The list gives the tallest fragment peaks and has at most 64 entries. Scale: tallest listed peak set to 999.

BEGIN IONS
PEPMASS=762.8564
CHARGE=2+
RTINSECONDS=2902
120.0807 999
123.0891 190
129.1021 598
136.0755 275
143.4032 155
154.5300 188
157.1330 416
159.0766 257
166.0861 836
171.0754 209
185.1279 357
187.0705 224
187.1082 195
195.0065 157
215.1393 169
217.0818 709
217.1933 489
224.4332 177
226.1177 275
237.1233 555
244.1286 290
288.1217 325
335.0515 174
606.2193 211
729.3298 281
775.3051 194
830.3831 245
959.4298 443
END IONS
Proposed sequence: LADKEGDTEITDAF 0.90
Error: -0.6 ppm
Cleavages seen: 5 of 13
Measured neutral mass: 1523.698 Da
Specificity: one end was not made by the enzyme
Order not shown by the fragments: L1-A2, D3-T8, I10-D12
Interpreted peaks:
120.0807  immonium F
166.0861  y1
217.0818  internal DT
237.1233  y2
959.4298  b9
157.1330  a2
185.1279  b2
244.1286  internal DK
159.0766  internal AD-CO
830.3831  b8
187.0705  internal AD
215.1393  internal IT

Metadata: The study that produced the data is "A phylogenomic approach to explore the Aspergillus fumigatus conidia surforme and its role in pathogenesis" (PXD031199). Sample details: material: conidial surface peptides (trypsin shaving); medium: potato dextrose agar. Digestion of the proteins employed trypsin. Instrument | Q Exactive HF.